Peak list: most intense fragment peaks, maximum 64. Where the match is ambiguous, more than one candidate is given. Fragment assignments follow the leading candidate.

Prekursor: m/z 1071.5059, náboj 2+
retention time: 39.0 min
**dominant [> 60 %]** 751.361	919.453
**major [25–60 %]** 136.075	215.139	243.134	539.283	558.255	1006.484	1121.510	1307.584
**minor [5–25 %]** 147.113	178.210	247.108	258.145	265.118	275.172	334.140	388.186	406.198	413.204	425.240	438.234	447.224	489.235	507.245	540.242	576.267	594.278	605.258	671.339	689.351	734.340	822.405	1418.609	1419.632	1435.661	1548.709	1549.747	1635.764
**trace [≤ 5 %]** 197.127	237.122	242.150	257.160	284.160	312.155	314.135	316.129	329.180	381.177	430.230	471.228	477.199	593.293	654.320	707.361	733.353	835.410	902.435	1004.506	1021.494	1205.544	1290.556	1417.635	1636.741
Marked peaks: y1 = 147.113, y2 = 275.172, y3 = 438.234, y4 = 539.283, y6 = 751.361, y7 = 822.405, y8 = 919.453, y9 = 1006.484, y10 = 1121.510, y11 = 1307.584, y12 = 1435.661, y14 = 1635.764, b2 = 243.134, b3 = 406.198, b4 = 507.245, b5 = 594.278, b6 = 707.361, b8 = 1021.494, y2-H2O = 257.160, y2-NH3 = 258.145, y6-H2O = 733.353, y6-NH3 = 734.340, y11-NH3 = 1290.556, y12-H2O = 1417.635, y12-NH3 = 1418.609, b3-H2O = 388.186, b4-H2O = 489.235, b5-H2O = 576.267, b6-H2O = 689.351, b10-H2O = 1205.544, a2 = 215.139, int YT-CO = 237.122, int LQ = 242.150, int YT-H2O = 247.108, int YT = 265.118, int PDT = 314.135, int SLQ = 329.180, int PAPD = 381.177, int TSLQ = 430.230, int PDTY = 477.199, int PDTYQ = 605.258, imm. Y = 136.075, y12-NH3 M+1 = 1419.632, y14 M+1 = 1636.741
Proposed peptide: EIYTSLQWDSPAPDTYQK
Estimated confidence: very strong, 99%
Mods: none
Theoretical neutral mass: 2140.9953 Da
Matched intensity: 82%
Bonds covered: 15 of 17
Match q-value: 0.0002
Peptide ends: one end was not made by the enzyme
Order taken from the database: E1-I2, P13-D14

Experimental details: Experimental condition: run type: standard; material: synthetic tryptic peptide pool. Fragmentation: HCD; instrument: Orbitrap Fusion ETD. No biological sample was used; the peptides were synthesised.